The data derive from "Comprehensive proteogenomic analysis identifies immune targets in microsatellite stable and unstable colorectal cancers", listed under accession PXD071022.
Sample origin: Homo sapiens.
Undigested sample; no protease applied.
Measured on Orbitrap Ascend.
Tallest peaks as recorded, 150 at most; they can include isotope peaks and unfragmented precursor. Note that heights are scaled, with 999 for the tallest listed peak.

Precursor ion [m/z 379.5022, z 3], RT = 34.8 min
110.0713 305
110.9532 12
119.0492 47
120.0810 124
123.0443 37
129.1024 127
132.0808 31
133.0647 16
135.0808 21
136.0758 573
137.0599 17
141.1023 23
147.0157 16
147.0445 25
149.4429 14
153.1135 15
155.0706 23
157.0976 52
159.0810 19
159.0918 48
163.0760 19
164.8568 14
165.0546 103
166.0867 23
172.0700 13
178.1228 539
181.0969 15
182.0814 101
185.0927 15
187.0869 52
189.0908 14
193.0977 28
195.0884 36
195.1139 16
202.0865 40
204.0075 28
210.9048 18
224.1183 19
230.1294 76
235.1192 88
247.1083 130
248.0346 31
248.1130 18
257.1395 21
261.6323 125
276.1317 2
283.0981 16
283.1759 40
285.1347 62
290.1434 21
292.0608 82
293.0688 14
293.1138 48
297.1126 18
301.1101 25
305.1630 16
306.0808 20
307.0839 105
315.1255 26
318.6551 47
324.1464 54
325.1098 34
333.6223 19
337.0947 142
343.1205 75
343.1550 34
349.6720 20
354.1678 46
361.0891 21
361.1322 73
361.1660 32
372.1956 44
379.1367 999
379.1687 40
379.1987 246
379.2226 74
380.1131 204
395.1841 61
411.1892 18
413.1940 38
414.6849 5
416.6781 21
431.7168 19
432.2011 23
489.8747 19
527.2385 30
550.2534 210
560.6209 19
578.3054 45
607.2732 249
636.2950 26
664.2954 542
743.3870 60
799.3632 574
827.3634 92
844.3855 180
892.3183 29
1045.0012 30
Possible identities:
1. HFQHGGYQY (99%)
Modified residues: none | Chemical formula: C53H65N15O14 | Monoisotopic mass: 1135.4835 Da | Share of listed intensity explained: 37% | Cleavages seen: 7 of 8 | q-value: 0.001 | Protein: Protein FAM98A (FAM98A, Q8NCA5) | Position in protein: 497-505 | Taxon: Homo sapiens | Neutral mass: 1135.485 Da | Stretches of unproven order: H1-F2
Peak labels: 110.0713 Imm-H; 120.0810 Imm-F; 136.0758 Imm-Y; 182.0814 y1; 257.1395 a2; 285.1347 b2; 293.1138 y2-NH3; 395.1841 b3-H2O; 413.1940 b3; 550.2534 b4; 607.2732 b5; 664.2954 b6; 799.3632 a7; 827.3634 b7